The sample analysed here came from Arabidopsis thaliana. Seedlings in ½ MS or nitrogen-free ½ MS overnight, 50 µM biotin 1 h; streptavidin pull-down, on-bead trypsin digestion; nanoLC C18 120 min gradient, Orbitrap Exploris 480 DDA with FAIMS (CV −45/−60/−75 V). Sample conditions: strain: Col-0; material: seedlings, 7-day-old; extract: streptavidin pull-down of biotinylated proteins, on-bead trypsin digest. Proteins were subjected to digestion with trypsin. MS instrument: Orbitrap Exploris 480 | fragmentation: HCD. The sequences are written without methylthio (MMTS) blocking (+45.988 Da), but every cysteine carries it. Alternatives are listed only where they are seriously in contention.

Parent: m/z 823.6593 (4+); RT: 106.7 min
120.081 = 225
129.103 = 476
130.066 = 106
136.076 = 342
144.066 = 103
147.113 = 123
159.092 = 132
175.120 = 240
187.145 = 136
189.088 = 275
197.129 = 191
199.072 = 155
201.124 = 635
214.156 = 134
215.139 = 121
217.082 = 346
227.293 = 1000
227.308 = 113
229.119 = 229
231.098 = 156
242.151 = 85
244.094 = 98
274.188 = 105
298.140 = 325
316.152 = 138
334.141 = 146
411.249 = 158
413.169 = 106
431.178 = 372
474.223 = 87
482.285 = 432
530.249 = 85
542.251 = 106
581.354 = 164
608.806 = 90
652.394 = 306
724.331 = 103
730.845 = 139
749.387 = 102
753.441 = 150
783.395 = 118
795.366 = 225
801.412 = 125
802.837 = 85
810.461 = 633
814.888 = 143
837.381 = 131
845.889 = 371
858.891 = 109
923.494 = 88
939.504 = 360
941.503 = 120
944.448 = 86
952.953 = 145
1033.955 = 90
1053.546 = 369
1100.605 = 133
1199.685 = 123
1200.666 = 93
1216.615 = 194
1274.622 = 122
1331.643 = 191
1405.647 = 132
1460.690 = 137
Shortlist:
* DTVDVSALKPCVLTLTEEDYNEGTAVAHVR (highly likely)
Modifications: only the fixed ones; Monoisotopic mass: 3290.5799 Da; Precursor mass error: +8.6 ppm; Backbone bonds with an ion: 21 of 29; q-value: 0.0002; Order taken from the database: D1-T2, S6-V12, T14-L15
Marked peaks:
- 175.120: y1
- 274.188: y2
- 411.249: y3
- 482.285: y4
- 581.354: y5
- 652.394: y6
- 753.441: y7
- 810.461: y8
- 939.504: y9
- 1053.546: y10
- 1216.615: y11
- 608.806: y11(2+)
- 1331.643: y12
- 1460.690: y13
- 730.845: y13(2+)
- 795.366: y14(2+)
- 845.889: y15(2+)
- 952.953: y17(2+)
- 217.082: b2
- 316.152: b3
- 431.178: b4
- 530.249: b5
- 1274.622: b12
- 837.381: y15-NH3(2+)
- 944.448: y17-NH3(2+)
- 199.072: b2-H2O
- 298.140: b3-H2O
- 413.169: b4-H2O
- 783.395: b8-H2O
- 189.088: a2
- 187.145: int LT-CO
- 197.129: int LT-H2O
- 201.124: int TV
- 215.139: int LT
- 231.098: int TE
- 242.151: int AVA
- 244.094: int NE
- 474.223: int KPCV
- 136.076: imm. Y